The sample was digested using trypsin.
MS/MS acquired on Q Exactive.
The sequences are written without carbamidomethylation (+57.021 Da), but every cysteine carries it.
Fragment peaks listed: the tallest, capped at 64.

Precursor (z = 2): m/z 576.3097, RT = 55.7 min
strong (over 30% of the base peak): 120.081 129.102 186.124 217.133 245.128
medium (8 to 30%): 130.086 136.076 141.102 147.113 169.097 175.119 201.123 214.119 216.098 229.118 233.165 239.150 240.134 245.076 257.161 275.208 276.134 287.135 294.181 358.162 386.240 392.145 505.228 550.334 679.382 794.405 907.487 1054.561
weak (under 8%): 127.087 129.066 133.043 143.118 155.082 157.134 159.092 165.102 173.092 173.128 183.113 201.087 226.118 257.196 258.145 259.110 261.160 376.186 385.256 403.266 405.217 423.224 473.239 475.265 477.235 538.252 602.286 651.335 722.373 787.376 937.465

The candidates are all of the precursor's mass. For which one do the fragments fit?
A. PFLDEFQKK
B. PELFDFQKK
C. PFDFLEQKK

The answer is PFLDEFQKK, option A.

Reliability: secure, 99%
Fragment matches:
ion	m/z
a2	217.133
y1-H2O	129.102
imm. F	120.081
b2	245.128
y1	147.113
int DE	245.076
y1-NH3	130.086
y7	907.487
int FQ	276.134
y2	275.208
int LDE	358.162
y8	1054.561
y6	794.405
int DEF	392.145
y5	679.382
int LD	229.118
y4	550.334
int FL-CO	233.165
int FLDE	505.228
int LD-CO	201.123
int QK	257.161
y3-NH3	386.240
y3-H2O	385.256
b4	473.239
y2-H2O	257.196
int FLD	376.186
y3	403.266
int FL	261.160
b5	602.286